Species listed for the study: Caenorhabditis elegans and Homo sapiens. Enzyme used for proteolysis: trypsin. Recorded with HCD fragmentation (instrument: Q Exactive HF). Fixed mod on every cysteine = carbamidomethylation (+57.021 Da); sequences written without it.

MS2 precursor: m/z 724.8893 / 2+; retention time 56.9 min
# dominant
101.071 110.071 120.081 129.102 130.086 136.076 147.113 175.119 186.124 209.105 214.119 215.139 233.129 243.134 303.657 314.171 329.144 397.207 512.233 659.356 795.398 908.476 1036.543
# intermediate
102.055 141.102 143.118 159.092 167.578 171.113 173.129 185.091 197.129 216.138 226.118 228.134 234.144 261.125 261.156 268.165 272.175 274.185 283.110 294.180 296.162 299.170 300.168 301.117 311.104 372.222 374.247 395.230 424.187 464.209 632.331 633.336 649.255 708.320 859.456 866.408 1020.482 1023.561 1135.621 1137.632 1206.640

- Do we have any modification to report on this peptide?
  None.

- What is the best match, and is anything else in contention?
  ELAVQIYEEARK
Certainty: secure

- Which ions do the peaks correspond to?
  101.071: imm. Q
102.055: a_1
129.102: y_1-18
130.086: y_1-17
136.076: imm. Y
147.113: y_1
215.139: a_2
243.134: b_2
296.162: b_3-18
299.170: AVQ internal
314.171: b_3
374.247: y_3
395.230: b_4-18
632.331: y_5
795.398: y_6
908.476: y_7
1036.543: y_8
1135.621: y_9
1206.640: y_10

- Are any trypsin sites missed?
  1 found, after R11.